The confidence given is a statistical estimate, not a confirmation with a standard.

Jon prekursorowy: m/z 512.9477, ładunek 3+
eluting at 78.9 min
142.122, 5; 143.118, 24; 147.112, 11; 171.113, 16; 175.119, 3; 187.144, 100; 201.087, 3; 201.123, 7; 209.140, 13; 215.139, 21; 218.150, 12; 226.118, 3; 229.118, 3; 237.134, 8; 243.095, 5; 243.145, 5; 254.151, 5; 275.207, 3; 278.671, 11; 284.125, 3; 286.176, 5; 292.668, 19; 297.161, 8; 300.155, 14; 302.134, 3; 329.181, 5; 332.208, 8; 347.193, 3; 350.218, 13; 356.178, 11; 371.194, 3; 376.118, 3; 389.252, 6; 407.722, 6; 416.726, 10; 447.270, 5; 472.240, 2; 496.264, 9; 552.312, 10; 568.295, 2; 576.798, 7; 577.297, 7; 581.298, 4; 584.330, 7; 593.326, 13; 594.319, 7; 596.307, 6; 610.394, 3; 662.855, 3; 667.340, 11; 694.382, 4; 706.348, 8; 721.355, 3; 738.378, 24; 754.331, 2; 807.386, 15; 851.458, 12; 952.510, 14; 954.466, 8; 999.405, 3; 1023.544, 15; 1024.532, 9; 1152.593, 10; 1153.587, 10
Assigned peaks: 187.144 a2, 738.378 y6, 143.118 internal AV-CO, 215.139 b2, 171.113 internal AV, 1023.544 y9, 952.510 y8, 300.155 internal AVE, 851.458 y7, 667.340 y5, 147.112 y1, 1153.587 y10 isotope, 552.312 y4, 1152.593 y10, 201.123 internal VE-CO, 577.297 y10^2+ isotope, 576.798 y10^2+, 389.252 y3, 243.145 internal NK, 286.176 b3, 284.125 internal EAT-H2O, 229.118 internal VE, 201.087 internal EA, 275.207 y2, 721.355 y6-NH3, 371.194 internal AVEA, 302.134 internal EAT
Rank 1: TIAVEATLADYNKK - confident
PTMs: none | Elemental formula: C68H113N17O23 | Calculated monoisotopic mass: 1535.8195 Da | Mass error: +1.1 ppm | Backbone bonds with an ion: 12 of 13 | Order not shown by the fragments: T1-I2
Further peaks fit a co-eluting peptide: HVIPHFTIMDEAK, 3+, precursor 513.27. Ions: 218.150 y2, 237.134 b2, 347.193 y3, 350.218 b3, 447.270 b4, 584.330 b5, 706.348 y6, 807.386 y7

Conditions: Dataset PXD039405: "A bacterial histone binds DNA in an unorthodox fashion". Recorded for this sample: organism: Bdellovibrio bacteriovorus; material: cells; extract: whole cell extract; method: Q Exactive, HCD, 120 min gradient. The digesting enzyme was trypsin. Fragment ions were generated by HCD.